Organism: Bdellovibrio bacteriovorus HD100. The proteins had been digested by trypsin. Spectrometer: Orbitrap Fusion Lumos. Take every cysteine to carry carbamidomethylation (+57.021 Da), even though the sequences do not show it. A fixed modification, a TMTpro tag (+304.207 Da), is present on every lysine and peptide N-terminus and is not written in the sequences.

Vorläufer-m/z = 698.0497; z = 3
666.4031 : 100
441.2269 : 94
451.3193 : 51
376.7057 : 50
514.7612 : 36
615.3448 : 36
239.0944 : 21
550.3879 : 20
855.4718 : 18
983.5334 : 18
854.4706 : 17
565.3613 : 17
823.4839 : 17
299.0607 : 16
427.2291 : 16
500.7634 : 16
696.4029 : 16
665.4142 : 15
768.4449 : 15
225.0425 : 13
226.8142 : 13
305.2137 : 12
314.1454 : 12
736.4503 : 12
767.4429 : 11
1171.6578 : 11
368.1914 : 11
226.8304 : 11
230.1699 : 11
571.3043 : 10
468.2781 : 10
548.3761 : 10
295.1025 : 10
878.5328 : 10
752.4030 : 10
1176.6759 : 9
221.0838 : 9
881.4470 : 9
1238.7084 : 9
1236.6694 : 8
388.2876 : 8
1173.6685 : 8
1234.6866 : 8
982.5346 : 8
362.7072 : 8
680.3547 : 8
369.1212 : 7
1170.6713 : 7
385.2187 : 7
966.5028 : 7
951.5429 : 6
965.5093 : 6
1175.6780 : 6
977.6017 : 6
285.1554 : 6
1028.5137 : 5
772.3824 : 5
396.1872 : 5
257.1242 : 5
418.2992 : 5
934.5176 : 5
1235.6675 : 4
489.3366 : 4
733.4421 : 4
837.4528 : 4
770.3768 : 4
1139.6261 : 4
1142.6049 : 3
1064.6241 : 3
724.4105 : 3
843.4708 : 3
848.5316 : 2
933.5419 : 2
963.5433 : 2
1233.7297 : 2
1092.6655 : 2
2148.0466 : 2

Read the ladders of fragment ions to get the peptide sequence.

With a charge of 3+, the precursor at m/z 698.0497 amounts to 2091.127 Da as a neutral molecule.

y series from the C-terminal end, starting value H2O + H+ (19.018):
y1 451.3193: +432.3015 = K(+304.21)
y2 550.3879: +99.0686 = V
y3 665.4142: +115.0263 = D
y4 736.4503: +71.0361 = A
y5 823.4839: +87.0336 = S
y6 951.5429: +128.0590 = Q
y7 1064.6241: +113.0812 = L/I
MH+ exceeds the last y ion by 1027.51, corresponding to an open gap

From a start of one proton (1.007), the b ions read from the N-terminal end:
b1 468.2781: +467.2708 = Y with the terminal +304.21
b2 615.3448: +147.0667 = F
b3 752.4030: +137.0582 = H
b4 881.4470: +129.0440 = E
b5 1028.5137: +147.0667 = F

Calculated mass 2091.129 Da; matched peptide YFHEFLQSADVK. The steps do not tell L from I, so the letters chosen there are not shown by the ladders.

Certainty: 99%
Peak identities:
y1	451.3193
y2	550.3879
y3	665.4142
y4	736.4503
y5	823.4839
y6	951.5429
y7	1064.6241
b1	468.2781
b2	615.3448
b3	752.4030
b3 2+	376.7057
b4	881.4470
b4 2+	441.2269
b5	1028.5137
b5 2+	514.7612
b6 2+	571.3043
y6-NH3	934.5176
a3	724.4105
cleaved tag	305.2137